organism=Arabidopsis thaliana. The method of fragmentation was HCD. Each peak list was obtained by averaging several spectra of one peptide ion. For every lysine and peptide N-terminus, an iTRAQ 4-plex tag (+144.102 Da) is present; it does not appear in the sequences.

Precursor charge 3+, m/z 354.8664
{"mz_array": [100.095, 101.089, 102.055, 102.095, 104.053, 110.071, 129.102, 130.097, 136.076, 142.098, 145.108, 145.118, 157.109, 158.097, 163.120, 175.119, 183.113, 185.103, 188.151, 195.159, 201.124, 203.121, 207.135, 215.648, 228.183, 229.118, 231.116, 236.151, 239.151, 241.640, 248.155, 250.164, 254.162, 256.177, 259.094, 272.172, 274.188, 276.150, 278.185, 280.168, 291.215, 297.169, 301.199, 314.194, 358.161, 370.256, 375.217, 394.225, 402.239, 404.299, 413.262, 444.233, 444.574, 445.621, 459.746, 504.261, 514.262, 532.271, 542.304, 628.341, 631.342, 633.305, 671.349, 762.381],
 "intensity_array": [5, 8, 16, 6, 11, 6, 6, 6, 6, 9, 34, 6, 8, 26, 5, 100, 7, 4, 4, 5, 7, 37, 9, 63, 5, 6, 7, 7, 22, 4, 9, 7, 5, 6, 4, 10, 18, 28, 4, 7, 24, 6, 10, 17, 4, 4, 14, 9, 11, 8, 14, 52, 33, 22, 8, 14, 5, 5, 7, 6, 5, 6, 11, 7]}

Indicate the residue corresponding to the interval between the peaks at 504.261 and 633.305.
The two peaks differ by 129.044; this matches glutamate (E), residue mass 129.043.

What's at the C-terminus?
Arginine, R.

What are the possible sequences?
MVEEVRR
ID confidence: 99%
Also possible: none close

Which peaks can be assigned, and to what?
102.055 → imm(E)
104.053 → imm(M)
145.108 → intact tag
157.109 → y1-H2O
175.119 → y1
201.124 → internal VE-CO
207.135 → y3-NH3++
215.648 → y3++
228.183 → internal VR-CO
229.118 → internal VE
248.155 → a1
256.177 → internal VR
259.094 → internal EE
276.150 → b1
280.168 → y4++
314.194 → y2-NH3
358.161 → internal VEE
375.217 → b2
394.225 → y6++
413.262 → y3-NH3
504.261 → b3
514.262 → internal EEVR
542.304 → y4-NH3
633.305 → b4
671.349 → y5-NH3

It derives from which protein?
Pyrophosphate-energized vacuolar membrane proton pump 1 (AVP1, P31414), residues 608 to 614.

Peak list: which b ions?
b1, b2, b3 and b4.

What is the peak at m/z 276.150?
Ion b1 is the peak at m/z 276.150: the first residue (M), charge 1+.

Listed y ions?
y1, y3, y4 and y6.